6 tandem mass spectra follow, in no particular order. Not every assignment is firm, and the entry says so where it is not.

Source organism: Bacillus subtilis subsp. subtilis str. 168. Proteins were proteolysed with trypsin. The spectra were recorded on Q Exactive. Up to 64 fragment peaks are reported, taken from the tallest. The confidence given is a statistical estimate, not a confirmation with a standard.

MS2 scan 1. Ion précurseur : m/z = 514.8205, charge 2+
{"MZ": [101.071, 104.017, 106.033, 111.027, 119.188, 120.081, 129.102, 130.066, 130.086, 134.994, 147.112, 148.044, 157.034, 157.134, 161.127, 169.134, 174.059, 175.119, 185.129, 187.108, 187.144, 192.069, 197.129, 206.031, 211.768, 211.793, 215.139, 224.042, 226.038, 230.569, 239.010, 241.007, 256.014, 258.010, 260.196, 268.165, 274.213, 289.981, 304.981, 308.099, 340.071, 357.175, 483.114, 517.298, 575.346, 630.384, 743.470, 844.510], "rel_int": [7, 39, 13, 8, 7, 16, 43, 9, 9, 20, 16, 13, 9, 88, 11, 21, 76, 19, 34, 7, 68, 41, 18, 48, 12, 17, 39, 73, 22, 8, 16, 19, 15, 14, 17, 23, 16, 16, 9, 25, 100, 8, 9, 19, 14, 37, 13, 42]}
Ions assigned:
y1-18	129.102
y1-17	130.086
y1	147.112
a2	157.134
b2	185.129
y2	260.196
b3-18	268.165
y4	517.298
y5	630.384
y6	743.470
y7	844.510
ID: ALTILNE(+14.02)LK 0.85
Mods: methylation on E7; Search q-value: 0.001

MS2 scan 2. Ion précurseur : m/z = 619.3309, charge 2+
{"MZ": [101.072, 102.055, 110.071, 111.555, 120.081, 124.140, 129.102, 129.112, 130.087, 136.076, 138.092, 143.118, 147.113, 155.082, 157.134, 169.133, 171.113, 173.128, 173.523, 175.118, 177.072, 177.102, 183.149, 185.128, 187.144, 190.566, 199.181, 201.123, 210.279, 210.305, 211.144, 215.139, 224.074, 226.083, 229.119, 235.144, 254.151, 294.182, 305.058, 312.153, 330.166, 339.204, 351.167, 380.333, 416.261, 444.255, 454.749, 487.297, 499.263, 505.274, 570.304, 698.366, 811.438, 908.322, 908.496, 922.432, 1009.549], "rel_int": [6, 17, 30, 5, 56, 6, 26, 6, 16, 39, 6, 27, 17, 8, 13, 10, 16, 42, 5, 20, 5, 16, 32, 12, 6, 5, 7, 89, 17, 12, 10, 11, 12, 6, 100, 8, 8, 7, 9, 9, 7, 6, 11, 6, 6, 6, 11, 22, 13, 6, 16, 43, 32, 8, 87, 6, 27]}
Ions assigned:
imm(Q)	101.072
imm(E)	102.055
imm(F)	120.081
imm(Y)	136.076
int. PL-28	183.149
a2	201.123
int. PL	211.144
b2	229.119
b3-18	312.153
b3	330.166
int. PLQ	339.204
y7^2	454.749
y3	499.263
y8^2	505.274
y4	570.304
y5	698.366
y6	811.438
y7	908.496
y8	1009.549
ID: VETPLQAYFR(+14.02) 0.30

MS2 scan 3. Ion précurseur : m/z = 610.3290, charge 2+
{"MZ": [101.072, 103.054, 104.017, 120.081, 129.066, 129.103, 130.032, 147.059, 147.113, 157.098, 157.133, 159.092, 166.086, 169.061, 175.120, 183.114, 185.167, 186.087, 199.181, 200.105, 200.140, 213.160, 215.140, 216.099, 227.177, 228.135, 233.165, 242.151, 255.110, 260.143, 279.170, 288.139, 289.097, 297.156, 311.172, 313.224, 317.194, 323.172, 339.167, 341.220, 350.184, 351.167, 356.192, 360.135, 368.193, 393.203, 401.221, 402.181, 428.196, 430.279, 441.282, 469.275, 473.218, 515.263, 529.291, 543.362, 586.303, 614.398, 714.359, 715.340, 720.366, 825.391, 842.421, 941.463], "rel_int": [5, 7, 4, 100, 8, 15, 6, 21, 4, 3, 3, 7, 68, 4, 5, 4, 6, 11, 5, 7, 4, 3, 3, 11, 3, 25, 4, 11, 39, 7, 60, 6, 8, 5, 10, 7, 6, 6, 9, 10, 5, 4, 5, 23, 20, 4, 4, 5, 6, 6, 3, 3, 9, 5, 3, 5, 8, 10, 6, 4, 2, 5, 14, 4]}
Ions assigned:
imm(Q)	101.072
imm(F)	120.081
int. AG	129.066
int. GV-28	129.103
int. GV	157.098
y1	166.086
b2-17	169.061
int. VL-28	185.167
b2	186.087
int. IL-28	199.181
int. QA	200.105
int. VL	213.160
int. IL	227.177
int. AGV	228.135
int. LQ	242.151
int. C[+71.0371]I-28	260.143
y2	279.170
int. C[+71.0371]I	288.139
int. NC[+71.0371]	289.097
int. AGVL	341.220
int. QAGV	356.192
b3	360.135
int. C[+71.0371]IL	401.221
int. NC[+71.0371]I	402.181
b4	473.218
int. NC[+71.0371]IL	515.263
b5	586.303
b6	714.359
b8-17	825.391
b8	842.421
ID: ANC[+71.0371]ILQAGVLF 0.90

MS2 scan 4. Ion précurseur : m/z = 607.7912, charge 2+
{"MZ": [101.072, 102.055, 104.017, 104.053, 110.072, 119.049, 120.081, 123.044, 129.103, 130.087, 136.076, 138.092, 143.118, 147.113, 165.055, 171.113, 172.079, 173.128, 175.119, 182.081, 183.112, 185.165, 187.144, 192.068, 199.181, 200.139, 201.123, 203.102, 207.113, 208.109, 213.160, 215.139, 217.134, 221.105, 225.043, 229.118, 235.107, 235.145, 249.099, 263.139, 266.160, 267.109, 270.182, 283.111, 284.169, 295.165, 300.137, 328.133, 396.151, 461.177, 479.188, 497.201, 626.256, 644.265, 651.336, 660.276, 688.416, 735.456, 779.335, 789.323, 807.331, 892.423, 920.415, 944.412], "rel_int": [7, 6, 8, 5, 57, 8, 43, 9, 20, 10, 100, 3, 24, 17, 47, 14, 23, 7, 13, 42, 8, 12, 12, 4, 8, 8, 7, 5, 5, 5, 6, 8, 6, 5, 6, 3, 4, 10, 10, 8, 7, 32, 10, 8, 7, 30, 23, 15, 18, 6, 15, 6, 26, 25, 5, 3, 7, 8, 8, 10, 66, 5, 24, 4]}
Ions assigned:
a1	102.055
imm(H)	110.072
imm(F)	120.081
imm(Y)	136.076
y1	182.081
b2	267.109
y2	295.165
b3	396.151
b4-18	479.188
b4	497.201
b5-18	626.256
b5	644.265
a6	779.335
b6-18	789.323
b6	807.331
a7	892.423
b7	920.415
ID: EHETFYIIY 0.99
Mods: none; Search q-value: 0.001

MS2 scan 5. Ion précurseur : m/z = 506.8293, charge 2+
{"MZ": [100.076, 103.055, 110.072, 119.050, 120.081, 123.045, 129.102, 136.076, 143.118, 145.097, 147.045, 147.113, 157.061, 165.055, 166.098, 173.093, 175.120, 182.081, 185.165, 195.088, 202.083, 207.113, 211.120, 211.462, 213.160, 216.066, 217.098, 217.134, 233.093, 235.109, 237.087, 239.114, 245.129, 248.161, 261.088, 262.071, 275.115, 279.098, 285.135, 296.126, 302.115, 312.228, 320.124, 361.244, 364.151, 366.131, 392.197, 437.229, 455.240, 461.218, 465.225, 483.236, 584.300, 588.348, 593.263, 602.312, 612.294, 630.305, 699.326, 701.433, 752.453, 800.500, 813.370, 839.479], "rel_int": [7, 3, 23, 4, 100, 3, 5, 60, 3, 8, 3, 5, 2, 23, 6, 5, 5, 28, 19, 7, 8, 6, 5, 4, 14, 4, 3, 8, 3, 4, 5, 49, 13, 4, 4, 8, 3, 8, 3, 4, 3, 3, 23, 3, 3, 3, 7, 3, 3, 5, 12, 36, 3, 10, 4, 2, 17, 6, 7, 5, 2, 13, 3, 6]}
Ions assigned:
y1	175.120
a2	185.165
b2	213.160
b3	312.228
y6	588.348
y7	701.433
y8	800.500
ID: IVVITAGIAR 0.50

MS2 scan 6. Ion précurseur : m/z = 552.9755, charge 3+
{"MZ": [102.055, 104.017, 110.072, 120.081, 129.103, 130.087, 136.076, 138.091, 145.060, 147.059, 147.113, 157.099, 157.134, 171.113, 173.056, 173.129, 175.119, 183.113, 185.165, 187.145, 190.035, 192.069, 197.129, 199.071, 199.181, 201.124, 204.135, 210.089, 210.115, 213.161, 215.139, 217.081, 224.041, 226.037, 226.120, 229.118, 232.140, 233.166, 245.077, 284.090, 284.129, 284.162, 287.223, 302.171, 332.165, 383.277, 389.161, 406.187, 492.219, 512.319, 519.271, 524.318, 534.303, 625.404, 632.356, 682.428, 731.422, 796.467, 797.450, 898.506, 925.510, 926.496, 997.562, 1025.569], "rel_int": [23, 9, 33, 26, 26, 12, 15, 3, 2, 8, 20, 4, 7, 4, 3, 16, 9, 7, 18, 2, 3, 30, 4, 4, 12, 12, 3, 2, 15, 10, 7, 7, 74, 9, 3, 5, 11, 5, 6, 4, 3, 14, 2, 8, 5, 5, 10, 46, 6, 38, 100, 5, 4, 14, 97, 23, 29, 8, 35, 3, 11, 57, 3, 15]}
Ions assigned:
imm(E)	102.055
int. GN[+0.9840]-28	145.060
int. LG	171.113
int. GN[+0.9840]	173.056
y1	175.119
int. VI-28	185.165
int. EV-28	201.124
int. VI	213.161
int. N[+0.9840]E-28	217.081
int. EV	229.118
y2	232.140
int. N[+0.9840]E	245.077
b3	383.277
y3-17	389.161
y3	406.187
b4	512.319
y4	519.271
b5	625.404
y5	632.356
b6	682.428
y6	731.422
b7	797.450
a8	898.506
b8	926.496
a9	997.562
b9	1025.569
ID: RLLELGN[+0.9840]EVIIC[+71.0371]GR 0.45 / RLLEIGN[+0.9840]EVIIC[+71.0371]GR 0.45